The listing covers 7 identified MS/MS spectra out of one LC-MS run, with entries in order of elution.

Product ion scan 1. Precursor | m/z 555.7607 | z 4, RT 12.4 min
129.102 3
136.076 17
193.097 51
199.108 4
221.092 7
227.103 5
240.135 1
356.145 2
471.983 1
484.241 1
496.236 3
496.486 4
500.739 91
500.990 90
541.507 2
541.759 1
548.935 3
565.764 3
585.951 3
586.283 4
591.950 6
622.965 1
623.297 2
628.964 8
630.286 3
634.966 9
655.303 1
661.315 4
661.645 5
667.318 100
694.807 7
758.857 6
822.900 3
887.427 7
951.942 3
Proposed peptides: {"GYPEEKKEEEGSANRRPED": "fairly high, 90%"}
Organism: Homo sapiens
What each peak is: 667.318 [y17³⁺]; 500.739 [y17⁴⁺]; 500.990 [y17⁴⁺ M+1]; 193.097 [a2]; 136.076 [immonium Y]; 634.966 [y16³⁺]; 221.092 [b2]; 694.807 [y12²⁺]; 887.427 [y15²⁺]; 591.950 [y15³⁺]; 758.857 [y13²⁺]; 227.103 [int(PE)]; 199.108 [int(PE-CO)]; 630.286 [y11²⁺]; 951.942 [y16²⁺]; 822.900 [y14²⁺]; 565.764 [y10²⁺]; 548.935 [y14³⁺]; 356.145 [int(PEE)]; 541.507 [y18⁴⁺]; 541.759 [y18⁴⁺ M+1]; 484.241 [int(PEEK)]

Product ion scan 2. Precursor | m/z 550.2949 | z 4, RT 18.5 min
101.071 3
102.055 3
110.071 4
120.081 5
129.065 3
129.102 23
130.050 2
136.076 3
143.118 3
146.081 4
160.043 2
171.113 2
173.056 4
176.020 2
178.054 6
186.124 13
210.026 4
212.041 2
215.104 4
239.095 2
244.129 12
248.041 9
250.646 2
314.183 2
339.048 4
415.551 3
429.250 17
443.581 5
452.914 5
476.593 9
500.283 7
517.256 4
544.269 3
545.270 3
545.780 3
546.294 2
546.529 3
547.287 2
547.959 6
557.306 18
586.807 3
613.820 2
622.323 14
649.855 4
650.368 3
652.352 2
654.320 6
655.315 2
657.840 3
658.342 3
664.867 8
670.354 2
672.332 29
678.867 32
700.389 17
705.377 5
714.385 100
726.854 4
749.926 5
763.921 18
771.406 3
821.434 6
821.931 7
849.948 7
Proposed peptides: {"EIRKGESRSEALAVDGAGKPGA": "fairly high, 90%"}
Organism: Homo sapiens
What each peak is: 714.385 [b13²⁺]; 678.867 [b12²⁺]; 672.332 [y8]; 557.306 [y7]; 763.921 [b14²⁺]; 429.250 [y5]; 622.323 [b11²⁺]; 186.124 [int(KG)]; 244.129 [y3]; 476.593 [b13³⁺]; 821.931 [b15²⁺ M+1]; 500.283 [y6]; 849.948 [b16²⁺]; 654.320 [y8-H2O]; 821.434 [b15²⁺]; 547.959 [b15³⁺]; 452.914 [b12³⁺]; 705.377 [b13-H2O²⁺]; 215.104 [int(VD)]; 173.056 [int(DG)]; 129.065 [y2-H2O]; 143.118 [int(AV-CO)]; 771.406 [y9]; 102.055 [a1]; 586.807 [b10²⁺]; 670.354 [b12-NH3²⁺]; 314.183 [int(GAGK)]; 171.113 [int(AV)]; 250.646 [y6²⁺]; 652.352 [b19³⁺]

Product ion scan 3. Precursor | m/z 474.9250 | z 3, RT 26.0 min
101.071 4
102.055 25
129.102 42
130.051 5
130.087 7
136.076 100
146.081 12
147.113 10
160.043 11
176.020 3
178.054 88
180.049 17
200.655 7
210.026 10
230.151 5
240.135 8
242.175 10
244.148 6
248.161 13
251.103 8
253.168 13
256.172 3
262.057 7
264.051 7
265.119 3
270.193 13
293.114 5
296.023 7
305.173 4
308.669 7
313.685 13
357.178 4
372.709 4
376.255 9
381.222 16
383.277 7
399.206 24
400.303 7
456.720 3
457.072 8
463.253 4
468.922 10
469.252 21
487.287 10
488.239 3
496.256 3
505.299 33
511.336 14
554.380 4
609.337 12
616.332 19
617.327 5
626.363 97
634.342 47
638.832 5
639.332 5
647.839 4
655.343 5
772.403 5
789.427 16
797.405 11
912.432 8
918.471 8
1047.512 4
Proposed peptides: {"LRLQDYEEKTK": "high, 99%"}
Organism: Homo sapiens
What each peak is: 136.076 [immonium Y]; 626.363 [b5]; 634.342 [y5]; 129.102 [y1-H2O]; 505.299 [y4]; 102.055 [immonium E]; 399.206 [y6²⁺]; 469.252 [precursor-NH3³⁺]; 616.332 [y5-H2O]; 789.427 [b6]; 511.336 [b4]; 270.193 [b2]; 248.161 [y2]; 253.168 [b2-NH3]; 313.685 [b5²⁺]; 609.337 [b5-NH3]; 797.405 [y6]; 147.113 [y1]; 468.922 [precursor-H2O³⁺]; 487.287 [y4-H2O]; 376.255 [y3]; 918.471 [b7]; 912.432 [y7]; 383.277 [b3]; 308.669 [y5-H2O²⁺]; 130.087 [y1-NH3]; 244.148 [y4-H2O²⁺]; 655.343 [y10²⁺]; 639.332 [b10²⁺ M+1]; 638.832 [b10²⁺]; 293.114 [int(YE)]; 230.151 [y2-H2O]; 772.403 [b6-NH3]; 1047.512 [b8]; 101.071 [immonium Q]; 357.178 [int(LQD)]; 305.173 [b5-NH3²⁺]; 256.172 [b4²⁺]; 456.720 [y7²⁺]; 265.119 [int(YE-CO)]; 488.239 [int(EEKT)]

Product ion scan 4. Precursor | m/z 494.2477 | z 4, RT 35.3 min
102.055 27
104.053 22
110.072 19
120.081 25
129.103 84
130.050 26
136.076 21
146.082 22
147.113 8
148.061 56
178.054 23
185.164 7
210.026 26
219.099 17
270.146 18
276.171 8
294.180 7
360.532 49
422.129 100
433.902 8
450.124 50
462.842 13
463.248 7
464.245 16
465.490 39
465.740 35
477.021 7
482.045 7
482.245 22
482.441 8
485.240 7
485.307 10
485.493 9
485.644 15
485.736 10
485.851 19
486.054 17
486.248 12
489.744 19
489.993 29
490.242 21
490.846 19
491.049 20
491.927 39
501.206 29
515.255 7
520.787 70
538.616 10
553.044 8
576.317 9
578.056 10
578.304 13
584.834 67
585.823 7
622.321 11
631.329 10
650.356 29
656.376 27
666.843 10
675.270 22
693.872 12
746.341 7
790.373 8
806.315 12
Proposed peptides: {"DNRDSSMKLSFRARAYG": "fairly high, 90%"}
Organism: Homo sapiens
What each peak is: 520.787 [y9²⁺]; 584.834 [y10²⁺]; 465.490 [y16⁴⁺]; 491.927 [y13³⁺]; 465.740 [y16⁴⁺ M+1]; 501.206 [b4]; 650.356 [y11²⁺]; 489.993 [precursor-NH3⁴⁺]; 120.081 [immonium F]; 675.270 [b6]; 104.053 [immonium M]; 136.076 [immonium Y]; 490.242 [precursor-NH3⁴⁺ M+1]; 489.744 [precursor-H2O⁴⁺]; 464.245 [y8²⁺]; 693.872 [y12²⁺]; 806.315 [b7]; 576.317 [y10-NH3²⁺]; 433.902 [y11³⁺]

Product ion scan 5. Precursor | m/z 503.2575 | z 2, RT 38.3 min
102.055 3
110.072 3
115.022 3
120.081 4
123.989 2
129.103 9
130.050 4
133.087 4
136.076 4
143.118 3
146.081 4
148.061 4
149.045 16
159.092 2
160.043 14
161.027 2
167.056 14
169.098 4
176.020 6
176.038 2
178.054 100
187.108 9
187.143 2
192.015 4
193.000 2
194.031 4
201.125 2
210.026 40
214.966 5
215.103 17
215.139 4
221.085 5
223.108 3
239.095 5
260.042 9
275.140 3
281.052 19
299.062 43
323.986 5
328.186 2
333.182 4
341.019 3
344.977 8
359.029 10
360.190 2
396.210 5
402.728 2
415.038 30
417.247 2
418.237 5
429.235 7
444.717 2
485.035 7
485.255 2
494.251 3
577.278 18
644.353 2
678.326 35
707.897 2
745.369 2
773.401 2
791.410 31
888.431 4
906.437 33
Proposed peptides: {"VDLTC[+57.0215]RLE": "high, 99%"}
Organism: Homo sapiens
What each peak is: 678.326 [y5]; 906.437 [y7]; 791.410 [y6]; 577.278 [y4]; 215.103 [b2]; 187.108 [a2]; 429.235 [b4]; 396.210 [y6²⁺]; 130.050 [y1-H2O]; 148.061 [y1]; 888.431 [y7-H2O]; 494.251 [precursor-H2O²⁺]; 102.055 [immonium E]; 328.186 [b3]; 745.369 [b6]; 417.247 [y3]; 773.401 [y6-H2O]; 444.717 [y7-H2O²⁺]

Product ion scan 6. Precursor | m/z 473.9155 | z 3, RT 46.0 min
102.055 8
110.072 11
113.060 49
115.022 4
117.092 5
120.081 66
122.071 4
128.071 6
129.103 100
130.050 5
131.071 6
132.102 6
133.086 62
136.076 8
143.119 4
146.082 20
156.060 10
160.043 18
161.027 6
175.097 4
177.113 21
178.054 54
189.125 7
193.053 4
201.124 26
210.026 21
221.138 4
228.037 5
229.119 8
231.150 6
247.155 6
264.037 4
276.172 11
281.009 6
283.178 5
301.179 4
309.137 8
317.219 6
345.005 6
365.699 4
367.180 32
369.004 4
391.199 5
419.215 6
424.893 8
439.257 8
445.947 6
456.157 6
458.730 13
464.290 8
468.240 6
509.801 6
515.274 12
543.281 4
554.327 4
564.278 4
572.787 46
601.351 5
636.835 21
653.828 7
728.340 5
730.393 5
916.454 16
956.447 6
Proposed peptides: {"FKDLGEEHFKGL": "high, 99%"}
Organism: Bos taurus
What each peak is: 120.081 [immonium F]; 572.787 [y10²⁺]; 636.835 [y11²⁺]; 916.454 [y8]; 458.730 [y8²⁺]; 515.274 [y9²⁺]; 276.172 [b2]; 110.072 [immonium H]; 464.290 [y4]; 424.893 [y11³⁺]; 102.055 [immonium E]; 189.125 [y2]; 468.240 [precursor-NH3³⁺]; 956.447 [b8]; 132.102 [y1]; 317.219 [y3]; 391.199 [b3]; 601.351 [y5]; 730.393 [y6]; 301.179 [y5²⁺]; 564.278 [y10-NH3²⁺]; 365.699 [y6²⁺]

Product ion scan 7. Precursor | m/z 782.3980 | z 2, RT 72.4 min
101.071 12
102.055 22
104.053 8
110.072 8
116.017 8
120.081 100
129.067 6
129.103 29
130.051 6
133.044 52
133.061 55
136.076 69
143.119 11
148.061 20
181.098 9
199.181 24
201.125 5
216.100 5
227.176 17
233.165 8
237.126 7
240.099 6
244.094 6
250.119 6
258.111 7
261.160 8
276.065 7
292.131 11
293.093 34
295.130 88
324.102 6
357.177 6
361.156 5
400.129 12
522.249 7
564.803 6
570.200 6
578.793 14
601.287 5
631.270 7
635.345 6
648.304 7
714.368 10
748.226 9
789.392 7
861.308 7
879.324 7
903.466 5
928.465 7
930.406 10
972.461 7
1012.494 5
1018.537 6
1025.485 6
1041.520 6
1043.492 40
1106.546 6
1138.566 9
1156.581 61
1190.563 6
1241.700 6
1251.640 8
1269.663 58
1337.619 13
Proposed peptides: {"LLAEEKDEDLLFE": "high, 99%"}
Organism: Homo sapiens
What each peak is: 120.081 [immonium F]; 295.130 [y2]; 1156.581 [b10]; 1269.663 [b11]; 1043.492 [b9]; 199.181 [a2]; 102.055 [immonium E]; 148.061 [y1]; 227.176 [b2]; 578.793 [b10²⁺]; 1337.619 [y11]; 1138.566 [b10-H2O]; 261.160 [int(LF)]; 233.165 [int(LF-CO)]; 522.249 [b9²⁺]; 928.465 [b8]; 1025.485 [b9-H2O]; 130.051 [y1-H2O]

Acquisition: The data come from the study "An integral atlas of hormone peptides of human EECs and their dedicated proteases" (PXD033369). The sample material stems from Homo sapiens. Recorded for this sample: genotype: wild type. A protease was not used on the sample before the peptides were measured. The instrument used was Orbitrap Exploris 480.